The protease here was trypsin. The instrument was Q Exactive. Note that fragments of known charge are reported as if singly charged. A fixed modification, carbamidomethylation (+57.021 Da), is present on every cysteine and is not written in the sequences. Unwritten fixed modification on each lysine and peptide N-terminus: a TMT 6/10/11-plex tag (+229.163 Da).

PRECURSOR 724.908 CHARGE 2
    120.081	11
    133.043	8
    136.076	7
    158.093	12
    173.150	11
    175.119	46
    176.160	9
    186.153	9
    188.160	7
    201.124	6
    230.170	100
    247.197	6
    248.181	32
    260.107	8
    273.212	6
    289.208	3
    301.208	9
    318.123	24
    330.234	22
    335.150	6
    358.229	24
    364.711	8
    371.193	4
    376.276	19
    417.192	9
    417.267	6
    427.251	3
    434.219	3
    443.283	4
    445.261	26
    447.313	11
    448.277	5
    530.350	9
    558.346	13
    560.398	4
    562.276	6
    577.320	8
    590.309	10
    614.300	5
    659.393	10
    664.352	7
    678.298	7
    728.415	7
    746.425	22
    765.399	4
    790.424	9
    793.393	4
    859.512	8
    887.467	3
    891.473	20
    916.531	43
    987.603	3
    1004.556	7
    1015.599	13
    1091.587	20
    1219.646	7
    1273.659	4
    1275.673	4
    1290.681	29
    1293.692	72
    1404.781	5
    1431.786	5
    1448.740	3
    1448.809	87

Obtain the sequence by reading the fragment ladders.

The precursor, m/z 724.908 with charge state 2+, has neutral mass 1447.801 Da.

y ions, from the C-terminus, starting at water plus a proton (19.018):
y1 175.119: +156.101 = R
y2 335.150: +160.031 = C(+57.02)
y3 434.219: +99.069 = V
y? 590.309: +156.090 = a gap consistent with R, or G + V
y? 790.424: +200.115 = a gap consistent with L/I + S, or T + V
y? 891.473: +101.049 = T
y? 1004.556: +113.083 = L/I
y? 1091.587: +87.031 = S
How far from the last y ion to MH+? 357.22 = Q with the terminal +229.16

b series, read from the N-terminus, beginning at a proton (1.007):
b1 358.229: +357.222 = Q with the terminal +229.16
b2 445.261: +87.032 = S
b3 558.346: +113.085 = L/I
b4 659.393: +101.047 = T
b5 746.425: +87.032 = S
b6 859.512: +113.087 = L/I
b7 916.531: +57.019 = G
b8 1015.599: +99.068 = V
Going from the last b ion to the whole peptide (MH+ minus water): 415.20 = a gap that this step does not resolve

Sequence matched: QSITSLGVVCR (theoretical mass 1447.802 Da). Telling L from I takes more than these masses.

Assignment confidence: very strong, 99%
Fragment annotation:
m/z 175.119: y1
m/z 335.150: y2
m/z 434.219: y3
m/z 590.309: y5
m/z 790.424: y7
m/z 891.473: y8
m/z 1004.556: y9
m/z 1091.587: y10
m/z 358.229: b1
m/z 445.261: b2
m/z 558.346: b3
m/z 659.393: b4
m/z 746.425: b5
m/z 859.512: b6
m/z 916.531: b7
m/z 1015.599: b8
m/z 158.093: y1-NH3
m/z 318.123: y2-NH3
m/z 417.192: y3-NH3
m/z 427.251: b2-H2O
m/z 728.415: b5-H2O
m/z 330.234: a1
m/z 417.267: a2
m/z 530.350: a3
m/z 987.603: a8
m/z 1448.809: parent
m/z 201.124: internal SI
m/z 260.107: internal VC
m/z 133.043: Imm-C(cam)
m/z 230.170: cleaved tag